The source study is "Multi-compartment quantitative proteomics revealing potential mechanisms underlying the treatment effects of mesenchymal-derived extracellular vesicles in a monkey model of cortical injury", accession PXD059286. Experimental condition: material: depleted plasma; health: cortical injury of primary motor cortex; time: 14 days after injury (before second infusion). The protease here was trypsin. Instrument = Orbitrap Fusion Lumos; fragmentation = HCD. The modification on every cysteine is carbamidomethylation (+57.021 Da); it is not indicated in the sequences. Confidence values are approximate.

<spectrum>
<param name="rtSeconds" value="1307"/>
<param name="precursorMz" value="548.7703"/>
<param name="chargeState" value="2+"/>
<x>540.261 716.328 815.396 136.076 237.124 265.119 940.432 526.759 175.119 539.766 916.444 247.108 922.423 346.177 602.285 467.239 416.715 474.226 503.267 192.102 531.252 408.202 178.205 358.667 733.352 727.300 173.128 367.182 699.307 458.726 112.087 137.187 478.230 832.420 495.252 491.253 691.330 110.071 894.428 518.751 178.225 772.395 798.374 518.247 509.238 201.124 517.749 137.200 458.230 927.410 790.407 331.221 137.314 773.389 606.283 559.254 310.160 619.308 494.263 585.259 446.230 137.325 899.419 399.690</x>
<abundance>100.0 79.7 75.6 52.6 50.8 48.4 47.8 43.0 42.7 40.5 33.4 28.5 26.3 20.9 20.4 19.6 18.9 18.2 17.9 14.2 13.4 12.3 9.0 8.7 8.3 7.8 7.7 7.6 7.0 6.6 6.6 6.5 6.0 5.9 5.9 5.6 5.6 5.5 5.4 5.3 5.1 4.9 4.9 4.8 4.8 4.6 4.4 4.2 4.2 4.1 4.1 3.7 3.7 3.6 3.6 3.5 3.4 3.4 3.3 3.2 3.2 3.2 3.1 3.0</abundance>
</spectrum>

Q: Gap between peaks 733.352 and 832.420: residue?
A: Gap of 99.068 observed, consistent with residue mass 99.068 for valine (V).

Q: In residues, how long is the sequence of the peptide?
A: 8 amino acid residues.

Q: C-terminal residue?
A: R (arginine).

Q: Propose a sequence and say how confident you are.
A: YTVNQCRR
Reliability: 99%
Also possible: none found

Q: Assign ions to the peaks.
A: 112.09 imm(R-NH3), 136.08 imm(Y), 173.13 internal TV-CO, 175.12 y1+, 201.12 internal TV, 237.12 a2+, 247.11 b2-H2O+, 265.12 b2+, 310.16 y4++, 331.22 y2+, 346.18 b3-H2O+, 358.67 y5-NH3++, 367.18 y5++, 408.20 y6-NH3++, 416.72 y6++, 458.23 y7-H2O++, 458.73 y7-NH3++, 467.24 y7++, 474.23 y3-NH3+, 478.23 b4+, 491.25 y3+, 539.77 prec-H2O++, 540.26 prec-NH3++, 602.29 y4-NH3+, 606.28 b5+, 619.31 y4+, 716.33 y5-NH3+, 733.35 y5+, 815.40 y6-NH3+, 832.42 y6+, 894.43 a7+, 916.44 y7-NH3+, 922.42 b7+

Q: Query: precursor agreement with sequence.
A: Since the calculated m/z is 548.7695, the error works out to +1.5 ppm.

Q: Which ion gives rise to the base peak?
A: mz=540.261; ion=prec-NH3++; description=the whole peptide after loss of ammonia

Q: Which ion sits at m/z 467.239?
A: The peak at m/z 467.239 is assigned to y7++, which represents the last 7 residues (TVNQCRR), charge 2+.